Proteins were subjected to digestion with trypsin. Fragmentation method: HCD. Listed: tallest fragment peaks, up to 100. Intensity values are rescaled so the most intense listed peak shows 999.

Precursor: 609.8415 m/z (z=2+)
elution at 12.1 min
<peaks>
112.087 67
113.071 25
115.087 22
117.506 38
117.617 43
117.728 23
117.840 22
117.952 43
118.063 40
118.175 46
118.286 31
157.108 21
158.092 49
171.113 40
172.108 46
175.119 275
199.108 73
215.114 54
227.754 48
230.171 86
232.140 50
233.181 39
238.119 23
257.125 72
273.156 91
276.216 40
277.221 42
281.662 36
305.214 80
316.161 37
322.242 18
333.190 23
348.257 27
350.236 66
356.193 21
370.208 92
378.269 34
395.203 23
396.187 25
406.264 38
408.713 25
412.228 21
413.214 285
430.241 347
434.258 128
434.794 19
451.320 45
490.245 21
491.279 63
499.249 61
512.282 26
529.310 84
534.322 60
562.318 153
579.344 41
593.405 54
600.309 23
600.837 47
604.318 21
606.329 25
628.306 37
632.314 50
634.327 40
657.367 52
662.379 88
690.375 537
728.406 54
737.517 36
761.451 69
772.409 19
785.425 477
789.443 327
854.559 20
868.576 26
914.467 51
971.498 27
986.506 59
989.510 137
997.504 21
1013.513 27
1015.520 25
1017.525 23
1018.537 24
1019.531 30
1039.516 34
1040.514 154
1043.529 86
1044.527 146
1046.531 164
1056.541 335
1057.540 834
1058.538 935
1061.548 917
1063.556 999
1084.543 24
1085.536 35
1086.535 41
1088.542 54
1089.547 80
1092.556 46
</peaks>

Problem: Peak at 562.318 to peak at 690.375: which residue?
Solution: They sit 128.057 apart, and that matches glutamine (Q) (residue mass 128.059).

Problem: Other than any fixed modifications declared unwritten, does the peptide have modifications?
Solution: The answer is yes: a TMTpro tag on the N-terminus.

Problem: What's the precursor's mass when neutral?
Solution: 1217.668 Da, obtained as 2 × (m/z − 1.00728).

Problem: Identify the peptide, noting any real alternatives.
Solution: {"(tmtpro)-EGAQVPTGR": "99%"}

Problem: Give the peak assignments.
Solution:
690.38 b4
785.43 y8
430.24 y4
789.44 b5
413.21 y4-NH3
175.12 y1
562.32 b3
434.26 b1
662.38 a4
529.31 y5
305.21 cleaved tag
257.13 GAQ internal
761.45 a5
112.09 imm R-NH3
491.28 b2
534.32 a3
215.11 y2-NH3
728.41 y7
657.37 y6
232.14 y2
158.09 y1-NH3
600.84 p-H2O++
406.26 a1
316.16 y3-NH3
512.28 y5-NH3
333.19 y3
412.23 y4-H2O
157.11 y1-H2O
356.19 y7-NH3++
772.41 b5-NH3

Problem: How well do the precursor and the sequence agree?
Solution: Theoretical m/z 609.8417; mass error -0.4 ppm.

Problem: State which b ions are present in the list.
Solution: b1, b2, b3, b4 and b5.

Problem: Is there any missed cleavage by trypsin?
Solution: It has none.

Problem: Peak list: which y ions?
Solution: y1, y2, y3, y4, y5, y6, y7 and y8.